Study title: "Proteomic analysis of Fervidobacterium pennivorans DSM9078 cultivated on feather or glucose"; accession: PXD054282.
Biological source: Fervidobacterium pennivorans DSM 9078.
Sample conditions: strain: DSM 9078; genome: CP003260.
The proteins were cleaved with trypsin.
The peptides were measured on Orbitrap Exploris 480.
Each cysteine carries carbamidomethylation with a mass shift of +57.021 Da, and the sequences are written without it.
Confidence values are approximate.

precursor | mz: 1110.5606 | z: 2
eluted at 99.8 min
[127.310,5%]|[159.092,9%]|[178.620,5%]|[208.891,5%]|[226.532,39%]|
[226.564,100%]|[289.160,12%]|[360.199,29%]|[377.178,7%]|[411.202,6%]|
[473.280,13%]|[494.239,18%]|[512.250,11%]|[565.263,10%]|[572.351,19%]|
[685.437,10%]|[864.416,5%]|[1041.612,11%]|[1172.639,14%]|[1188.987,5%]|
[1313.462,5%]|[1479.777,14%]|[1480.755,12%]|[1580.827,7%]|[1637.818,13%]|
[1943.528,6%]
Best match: [Gln->pyro-Glu]-QLWTAGTGSYMNELIVIAGGR, 99%
Mods: cyclisation to pyroglutamate on the N-terminus; Molecular formula: C99H154N26O30S; Theoretical neutral mass: 2219.1045 Da; Matched intensity: 48%; Bond coverage: 12 of 20; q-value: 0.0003; Measured neutral mass: 2219.107 Da; Stretches of unproven order: Q1-W3, G8-Y10, N12-L14, G19-R21
Fragment ions: 159.092 is W immonium, 289.160 is y3, 360.199 is y4, 411.202 is b3, 473.280 is y5, 494.239 is b4-18, 512.250 is b4, 572.351 is y6, 685.437 is y7, 1041.612 is y10, 1172.639 is y11, 1479.777 is y14, 1580.827 is y15, 1637.818 is y16